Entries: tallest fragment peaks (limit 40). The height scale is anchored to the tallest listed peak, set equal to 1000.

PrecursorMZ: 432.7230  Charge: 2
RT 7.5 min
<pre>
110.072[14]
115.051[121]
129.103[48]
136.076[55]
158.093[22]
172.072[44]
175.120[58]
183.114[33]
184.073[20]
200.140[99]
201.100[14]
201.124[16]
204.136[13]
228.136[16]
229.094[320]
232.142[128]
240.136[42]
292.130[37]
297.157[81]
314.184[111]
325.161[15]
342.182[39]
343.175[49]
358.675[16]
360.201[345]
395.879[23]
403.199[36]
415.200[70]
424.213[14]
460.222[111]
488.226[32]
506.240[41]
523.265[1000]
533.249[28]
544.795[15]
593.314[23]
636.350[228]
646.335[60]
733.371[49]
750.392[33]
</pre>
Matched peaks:
y1 +R 175.120
y2 +G 232.142
y3 +Q 360.201
y4 +Y 523.265
y5 +I 636.350
y6 +N 750.392
b2 +GG 115.051
b3 +N 229.094
b4 +I 342.182
y1-NH3 158.093
y3-NH3 343.175
y4-NH3 506.240
y6-NH3 733.371
a3 201.100
a4 314.184
parent-NH3++ 424.213
int(GN) 172.072
int(NI-CO) 200.140
int(NI) 228.136
int(YQ) 292.130
immonium Y 136.076
Rank 1: GGNIYQGR [0.99]
Elemental formula: C36H57N13O12
Calculated monoisotopic mass: 863.4250 Da
Error: +7.5 ppm
Share of listed intensity explained: 80%
Backbone bonds with an ion: 6 of 7
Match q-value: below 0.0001
Protein: Large ribosomal subunit protein uL18 (rplR, A0A8S0XVA5)
Location: 100-107
Organism: Acididesulfobacillus acetoxydans
Observed mass: 863.431 Da
Order taken from the database: none

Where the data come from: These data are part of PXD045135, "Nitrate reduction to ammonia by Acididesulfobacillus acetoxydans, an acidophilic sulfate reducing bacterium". Sample source (organism): Acididesulfobacillus acetoxydans. Conditions of this sample: strain: DSM 29876; material: cells; medium: anoxic basal medium with glycerol and yeast extract; time: mid-exponential phase; treatment: nitrate as electron acceptor (20 mM nitrate). The enzyme used for digestion was trypsin. Fragmentation: HCD; instrument: Orbitrap Exploris 480.